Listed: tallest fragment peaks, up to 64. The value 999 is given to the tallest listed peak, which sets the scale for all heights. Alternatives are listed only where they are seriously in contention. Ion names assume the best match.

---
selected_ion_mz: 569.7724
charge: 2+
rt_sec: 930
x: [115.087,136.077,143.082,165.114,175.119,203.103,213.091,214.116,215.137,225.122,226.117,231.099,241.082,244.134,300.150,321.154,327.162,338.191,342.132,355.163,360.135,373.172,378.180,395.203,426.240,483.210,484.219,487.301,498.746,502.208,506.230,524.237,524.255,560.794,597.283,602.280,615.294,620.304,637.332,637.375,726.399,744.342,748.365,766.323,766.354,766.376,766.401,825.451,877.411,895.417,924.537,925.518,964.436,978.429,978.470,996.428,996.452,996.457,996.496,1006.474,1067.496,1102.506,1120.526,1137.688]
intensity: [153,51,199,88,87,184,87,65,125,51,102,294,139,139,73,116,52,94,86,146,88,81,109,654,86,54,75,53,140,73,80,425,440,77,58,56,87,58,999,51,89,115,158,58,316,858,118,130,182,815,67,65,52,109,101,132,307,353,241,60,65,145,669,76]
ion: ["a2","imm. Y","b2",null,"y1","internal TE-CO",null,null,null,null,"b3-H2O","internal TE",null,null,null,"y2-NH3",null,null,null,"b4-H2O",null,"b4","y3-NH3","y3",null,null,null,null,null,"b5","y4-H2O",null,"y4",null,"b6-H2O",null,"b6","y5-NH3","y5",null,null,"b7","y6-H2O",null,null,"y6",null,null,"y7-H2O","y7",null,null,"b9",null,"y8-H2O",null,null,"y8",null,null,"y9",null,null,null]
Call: AATEELEGYR (prob. 0.99)
Mods: none
Chemical formula: C48H75N13O19
Calculated mass: 1137.5302 Da
Error: +0.0 ppm
Bond coverage: 8 of 9
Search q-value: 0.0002
Observed mass: 1137.530 Da

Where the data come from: Sample conditions: organism: Mycobacterium bovis BCG; medium: Sauton medium; extract: SDS-PAGE gel band, in-gel trypsin digest. Proteolysis was carried out with trypsin. Acquisition was done on TripleTOF 5600.